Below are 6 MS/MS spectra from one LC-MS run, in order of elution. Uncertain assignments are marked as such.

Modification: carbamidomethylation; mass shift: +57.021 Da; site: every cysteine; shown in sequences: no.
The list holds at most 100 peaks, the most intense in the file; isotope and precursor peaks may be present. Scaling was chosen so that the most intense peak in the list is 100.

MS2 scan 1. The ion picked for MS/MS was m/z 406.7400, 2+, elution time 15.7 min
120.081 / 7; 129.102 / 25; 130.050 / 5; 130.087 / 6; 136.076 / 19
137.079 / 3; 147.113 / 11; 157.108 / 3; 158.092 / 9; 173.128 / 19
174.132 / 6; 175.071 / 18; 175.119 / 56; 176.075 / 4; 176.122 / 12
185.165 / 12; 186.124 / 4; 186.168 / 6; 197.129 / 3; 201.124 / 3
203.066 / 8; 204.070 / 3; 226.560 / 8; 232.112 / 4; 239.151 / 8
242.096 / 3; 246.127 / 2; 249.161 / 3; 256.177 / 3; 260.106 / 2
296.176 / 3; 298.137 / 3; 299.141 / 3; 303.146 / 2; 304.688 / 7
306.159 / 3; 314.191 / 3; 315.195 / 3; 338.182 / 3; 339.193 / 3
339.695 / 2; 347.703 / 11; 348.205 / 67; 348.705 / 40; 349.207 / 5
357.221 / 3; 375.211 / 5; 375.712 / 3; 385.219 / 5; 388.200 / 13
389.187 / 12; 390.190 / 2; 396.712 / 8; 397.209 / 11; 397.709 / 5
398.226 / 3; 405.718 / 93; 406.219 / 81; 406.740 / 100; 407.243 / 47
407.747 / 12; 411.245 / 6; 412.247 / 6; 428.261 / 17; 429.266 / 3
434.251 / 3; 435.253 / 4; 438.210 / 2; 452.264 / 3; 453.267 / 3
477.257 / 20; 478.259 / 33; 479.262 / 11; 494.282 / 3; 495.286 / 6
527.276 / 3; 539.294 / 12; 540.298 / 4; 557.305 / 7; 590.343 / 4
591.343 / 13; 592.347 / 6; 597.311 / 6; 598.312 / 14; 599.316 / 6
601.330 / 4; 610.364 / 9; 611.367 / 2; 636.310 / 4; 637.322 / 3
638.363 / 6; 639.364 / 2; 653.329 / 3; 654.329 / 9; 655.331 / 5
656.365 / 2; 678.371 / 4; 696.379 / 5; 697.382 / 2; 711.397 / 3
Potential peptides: {"VREPGVR": 0.80, "other": 0.20}
Peak identities: {"157.11": "y1-H2O", "158.09": "y1-NH3", "175.12": "y1", "176.12": "y1 isotope", "239.15": "b2-NH3", "256.18": "b2", "348.21": "y6-H2O++", "348.71": "y6-H2O++ isotope", "349.21": "y6-H2O++ 2nd isotope", "357.22": "a3", "385.22": "b3", "398.23": "precursor-NH3++", "406.74": "precursor++", "407.24": "precursor++ isotope", "407.75": "precursor++ 2nd isotope", "428.26": "y4", "429.27": "y4 isotope", "539.29": "b5", "540.30": "b5 isotope", "557.31": "y5", "610.36": "a6", "611.37": "a6 isotope", "638.36": "b6", "639.36": "b6 isotope", "696.38": "y6-NH3", "697.38": "y6-NH3 isotope"}

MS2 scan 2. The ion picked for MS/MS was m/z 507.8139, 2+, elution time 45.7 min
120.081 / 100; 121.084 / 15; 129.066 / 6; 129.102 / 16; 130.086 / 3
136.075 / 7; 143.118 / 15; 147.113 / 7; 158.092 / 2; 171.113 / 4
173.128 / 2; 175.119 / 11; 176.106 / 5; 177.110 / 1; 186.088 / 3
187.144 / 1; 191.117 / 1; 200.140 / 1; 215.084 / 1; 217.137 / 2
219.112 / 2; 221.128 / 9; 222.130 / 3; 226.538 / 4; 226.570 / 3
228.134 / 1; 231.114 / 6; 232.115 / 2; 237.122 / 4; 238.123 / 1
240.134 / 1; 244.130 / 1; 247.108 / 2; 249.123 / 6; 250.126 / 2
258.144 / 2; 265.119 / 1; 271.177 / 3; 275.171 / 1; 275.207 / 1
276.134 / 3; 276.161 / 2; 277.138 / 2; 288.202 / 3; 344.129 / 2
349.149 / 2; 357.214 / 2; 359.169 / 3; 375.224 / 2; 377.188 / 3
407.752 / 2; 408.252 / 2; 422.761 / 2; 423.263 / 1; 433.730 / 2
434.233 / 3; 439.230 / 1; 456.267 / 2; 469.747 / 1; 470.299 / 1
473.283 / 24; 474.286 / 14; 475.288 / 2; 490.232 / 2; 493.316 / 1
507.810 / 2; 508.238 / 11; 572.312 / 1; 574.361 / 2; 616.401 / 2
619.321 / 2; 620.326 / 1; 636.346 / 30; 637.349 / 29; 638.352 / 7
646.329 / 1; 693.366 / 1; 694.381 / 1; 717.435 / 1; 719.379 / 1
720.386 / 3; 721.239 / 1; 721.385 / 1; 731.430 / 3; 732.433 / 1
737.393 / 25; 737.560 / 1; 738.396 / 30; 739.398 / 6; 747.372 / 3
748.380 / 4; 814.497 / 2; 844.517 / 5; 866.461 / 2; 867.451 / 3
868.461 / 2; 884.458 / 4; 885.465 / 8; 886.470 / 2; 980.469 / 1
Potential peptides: {"GIIDKIVEK": 0.90}
Modifications: none
Precursor error: +1.1 ppm
Peak identities: {"129.10": "y1-H2O", "130.09": "y1-NH3", "143.12": "a2", "147.11": "y1", "171.11": "b2", "258.14": "y2-H2O", "357.21": "y3-H2O", "375.22": "y3", "422.76": "y7++", "423.26": "y7++ isotope", "470.30": "y4-H2O", "507.81": "precursor++", "616.40": "y5", "731.43": "y6", "732.43": "y6 isotope", "844.52": "y7"}

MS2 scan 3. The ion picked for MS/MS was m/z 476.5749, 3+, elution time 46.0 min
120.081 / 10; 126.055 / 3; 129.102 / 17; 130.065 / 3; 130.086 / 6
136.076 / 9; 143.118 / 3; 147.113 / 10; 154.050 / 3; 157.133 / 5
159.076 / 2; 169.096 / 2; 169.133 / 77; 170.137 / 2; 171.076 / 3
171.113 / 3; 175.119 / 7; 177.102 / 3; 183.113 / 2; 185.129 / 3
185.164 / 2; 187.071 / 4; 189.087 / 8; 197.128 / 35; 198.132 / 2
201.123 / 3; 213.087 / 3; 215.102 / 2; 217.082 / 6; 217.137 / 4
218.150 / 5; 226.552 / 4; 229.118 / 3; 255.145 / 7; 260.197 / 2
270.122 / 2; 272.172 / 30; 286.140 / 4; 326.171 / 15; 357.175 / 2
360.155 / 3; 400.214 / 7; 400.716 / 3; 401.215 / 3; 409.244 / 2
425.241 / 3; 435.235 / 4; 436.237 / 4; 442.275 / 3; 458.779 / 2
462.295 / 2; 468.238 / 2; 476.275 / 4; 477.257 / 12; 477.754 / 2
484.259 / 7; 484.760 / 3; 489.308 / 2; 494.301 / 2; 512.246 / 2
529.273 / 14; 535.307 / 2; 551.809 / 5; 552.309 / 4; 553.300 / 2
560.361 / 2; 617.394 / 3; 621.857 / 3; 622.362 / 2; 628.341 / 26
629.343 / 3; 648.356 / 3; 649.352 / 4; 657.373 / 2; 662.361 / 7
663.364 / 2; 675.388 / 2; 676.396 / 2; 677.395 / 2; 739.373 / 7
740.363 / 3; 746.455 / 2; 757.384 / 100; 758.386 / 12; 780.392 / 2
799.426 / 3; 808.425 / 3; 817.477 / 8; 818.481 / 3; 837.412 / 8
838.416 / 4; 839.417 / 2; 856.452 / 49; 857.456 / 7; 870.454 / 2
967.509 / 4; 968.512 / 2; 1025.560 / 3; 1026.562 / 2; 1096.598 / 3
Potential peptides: {"SEMLPAHGYPGLR": 0.90}
Modifications: none
Precursor error: +0.1 ppm
Peak identities: {"136.08": "immonium Y", "175.12": "y1", "189.09": "a2", "217.08": "b2", "400.21": "y7++", "400.72": "y7++ isotope", "442.28": "y4", "484.26": "y9++", "484.76": "y9++ isotope", "662.36": "y6", "663.36": "y6 isotope", "799.43": "y7", "870.45": "y8", "967.51": "y9", "968.51": "y9 isotope"}

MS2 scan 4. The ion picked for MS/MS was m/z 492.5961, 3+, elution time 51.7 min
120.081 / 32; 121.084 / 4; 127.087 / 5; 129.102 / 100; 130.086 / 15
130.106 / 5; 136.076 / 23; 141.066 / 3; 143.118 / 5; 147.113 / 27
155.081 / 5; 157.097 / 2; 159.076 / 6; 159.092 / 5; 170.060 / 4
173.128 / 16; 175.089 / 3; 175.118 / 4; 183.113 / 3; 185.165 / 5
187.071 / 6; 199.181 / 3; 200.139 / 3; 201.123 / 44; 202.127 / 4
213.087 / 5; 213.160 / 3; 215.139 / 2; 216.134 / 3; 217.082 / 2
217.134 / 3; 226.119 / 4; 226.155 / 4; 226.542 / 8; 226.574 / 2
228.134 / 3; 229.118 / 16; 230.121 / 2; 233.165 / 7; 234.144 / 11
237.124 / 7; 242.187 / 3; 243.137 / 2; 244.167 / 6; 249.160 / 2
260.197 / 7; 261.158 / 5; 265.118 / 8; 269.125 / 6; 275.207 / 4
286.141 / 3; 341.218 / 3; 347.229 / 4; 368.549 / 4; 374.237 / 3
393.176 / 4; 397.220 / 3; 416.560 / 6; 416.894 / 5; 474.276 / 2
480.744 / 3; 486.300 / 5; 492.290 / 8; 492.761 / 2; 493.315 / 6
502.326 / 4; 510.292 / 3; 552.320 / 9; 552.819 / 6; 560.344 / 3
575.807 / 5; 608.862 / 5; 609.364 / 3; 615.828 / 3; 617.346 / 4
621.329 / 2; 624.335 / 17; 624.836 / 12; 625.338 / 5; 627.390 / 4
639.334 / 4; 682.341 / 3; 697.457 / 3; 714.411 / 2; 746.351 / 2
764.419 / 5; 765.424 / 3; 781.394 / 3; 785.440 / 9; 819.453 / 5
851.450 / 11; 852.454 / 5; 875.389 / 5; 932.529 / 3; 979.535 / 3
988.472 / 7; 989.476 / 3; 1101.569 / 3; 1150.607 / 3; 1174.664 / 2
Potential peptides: {"VEPGNKSFDELLK": 0.99}
Modifications: none
Precursor error: -0.2 ppm
Peak identities: {"120.08": "immonium F", "121.08": "immonium F isotope", "129.10": "y1-H2O", "130.09": "y1-NH3", "130.11": "y1-H2O isotope", "147.11": "y1", "201.12": "a2", "202.13": "a2 isotope", "229.12": "b2", "230.12": "b2 isotope", "242.19": "y2-H2O", "260.20": "y2", "269.13": "internal PGN", "397.22": "internal PGNK", "416.56": "y11+++", "416.89": "y11+++ isotope", "502.33": "y4", "575.81": "y10++", "615.83": "y11-NH3++", "617.35": "y5", "624.34": "y11++", "624.84": "y11++ isotope", "625.34": "y11++ 2nd isotope", "764.42": "y6", "765.42": "y6 isotope", "851.45": "y7", "852.45": "y7 isotope", "979.54": "y8", "1150.61": "y10"}

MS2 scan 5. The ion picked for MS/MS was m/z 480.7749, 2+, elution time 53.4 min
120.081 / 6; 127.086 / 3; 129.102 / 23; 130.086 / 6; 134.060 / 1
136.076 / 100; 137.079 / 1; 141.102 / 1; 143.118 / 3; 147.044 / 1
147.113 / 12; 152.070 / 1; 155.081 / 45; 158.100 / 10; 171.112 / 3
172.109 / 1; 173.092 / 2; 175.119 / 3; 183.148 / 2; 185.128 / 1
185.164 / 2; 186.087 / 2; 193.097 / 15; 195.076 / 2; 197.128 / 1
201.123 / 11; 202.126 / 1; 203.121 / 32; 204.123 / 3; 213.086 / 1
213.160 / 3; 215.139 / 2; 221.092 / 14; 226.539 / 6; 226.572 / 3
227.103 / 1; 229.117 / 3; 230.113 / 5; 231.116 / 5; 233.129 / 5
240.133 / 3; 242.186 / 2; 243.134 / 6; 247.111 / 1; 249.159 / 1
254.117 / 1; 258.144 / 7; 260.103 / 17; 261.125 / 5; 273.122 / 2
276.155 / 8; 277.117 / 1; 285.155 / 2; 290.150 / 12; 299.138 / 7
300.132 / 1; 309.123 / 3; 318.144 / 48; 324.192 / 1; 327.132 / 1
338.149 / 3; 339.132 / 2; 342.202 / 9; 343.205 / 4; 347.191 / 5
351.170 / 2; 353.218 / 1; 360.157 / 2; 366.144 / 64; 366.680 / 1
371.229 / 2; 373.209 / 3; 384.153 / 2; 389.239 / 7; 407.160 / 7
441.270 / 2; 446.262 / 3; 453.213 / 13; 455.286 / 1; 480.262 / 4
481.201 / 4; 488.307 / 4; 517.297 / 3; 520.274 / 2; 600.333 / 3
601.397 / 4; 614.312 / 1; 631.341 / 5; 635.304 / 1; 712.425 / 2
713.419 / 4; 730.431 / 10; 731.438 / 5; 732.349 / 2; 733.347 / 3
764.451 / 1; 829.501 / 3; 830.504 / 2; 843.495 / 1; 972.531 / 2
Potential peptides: {"MVEIVIEK": 0.98}
Modifications: none
Precursor error: -0.9 ppm
Peak identities: {"129.10": "y1-H2O", "130.09": "y1-NH3", "147.11": "y1", "203.12": "a2", "204.12": "a2 isotope", "258.14": "y2-H2O", "276.16": "y2", "360.16": "b3", "371.23": "y3-H2O", "389.24": "y3", "488.31": "y4", "712.43": "y6-H2O", "730.43": "y6", "731.44": "y6 isotope", "829.50": "y7", "830.50": "y7 isotope"}

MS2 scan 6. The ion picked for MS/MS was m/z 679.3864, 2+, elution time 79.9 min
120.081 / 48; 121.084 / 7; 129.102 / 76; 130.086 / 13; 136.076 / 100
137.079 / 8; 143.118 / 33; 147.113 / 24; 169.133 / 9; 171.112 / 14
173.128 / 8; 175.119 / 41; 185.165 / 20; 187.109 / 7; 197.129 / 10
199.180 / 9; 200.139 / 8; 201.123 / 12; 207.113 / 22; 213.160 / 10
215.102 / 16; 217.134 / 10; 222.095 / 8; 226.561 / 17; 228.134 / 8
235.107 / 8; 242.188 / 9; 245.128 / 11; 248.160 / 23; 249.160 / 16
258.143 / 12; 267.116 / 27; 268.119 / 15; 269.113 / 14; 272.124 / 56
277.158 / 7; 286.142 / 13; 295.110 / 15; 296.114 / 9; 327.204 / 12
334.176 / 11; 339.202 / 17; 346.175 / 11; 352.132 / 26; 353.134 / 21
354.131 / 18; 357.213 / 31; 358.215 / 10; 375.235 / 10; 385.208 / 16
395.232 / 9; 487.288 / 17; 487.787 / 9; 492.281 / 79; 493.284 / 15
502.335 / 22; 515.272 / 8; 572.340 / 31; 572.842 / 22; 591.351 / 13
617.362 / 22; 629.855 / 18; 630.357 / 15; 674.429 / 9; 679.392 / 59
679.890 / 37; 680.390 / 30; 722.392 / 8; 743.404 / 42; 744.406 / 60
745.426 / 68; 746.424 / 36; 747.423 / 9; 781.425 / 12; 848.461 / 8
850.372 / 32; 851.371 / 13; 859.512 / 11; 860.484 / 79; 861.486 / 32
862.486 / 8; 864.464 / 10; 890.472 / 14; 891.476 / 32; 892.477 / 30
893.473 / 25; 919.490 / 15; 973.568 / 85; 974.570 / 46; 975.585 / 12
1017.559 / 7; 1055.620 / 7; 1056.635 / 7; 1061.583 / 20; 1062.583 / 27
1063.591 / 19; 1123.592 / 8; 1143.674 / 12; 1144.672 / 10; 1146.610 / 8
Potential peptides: {"VDGIIDKDLTLR": 0.99}
Modifications: none
Precursor error: -2.2 ppm
Peak identities: {"175.12": "y1", "187.11": "a2", "215.10": "b2", "272.12": "b3", "286.14": "internal DGI", "357.21": "a4", "358.22": "a4 isotope", "385.21": "b4", "487.29": "y8++", "487.79": "y8++ isotope", "502.34": "y4", "572.34": "y10++", "572.84": "y10++ isotope", "617.36": "y5", "629.86": "y11++", "630.36": "y11++ isotope", "679.39": "precursor++", "679.89": "precursor++ isotope", "680.39": "precursor++ 2nd isotope", "860.48": "y7", "861.49": "y7 isotope", "862.49": "y7 2nd isotope", "973.57": "y8", "974.57": "y8 isotope", "1143.67": "y10", "1144.67": "y10 isotope"}

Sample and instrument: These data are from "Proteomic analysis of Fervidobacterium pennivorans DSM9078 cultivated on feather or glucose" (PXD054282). Material from Fervidobacterium pennivorans DSM 9078 was analysed. Proteins were extracted by bead-beating, briefly run into SDS-PAGE as a single band, alkylated and digested with trypsin. Peptides were analysed on an Orbitrap Exploris 480 in data-dependent mode and quantified by spectral counting. The protease here was trypsin. Data were collected on Orbitrap Exploris 480.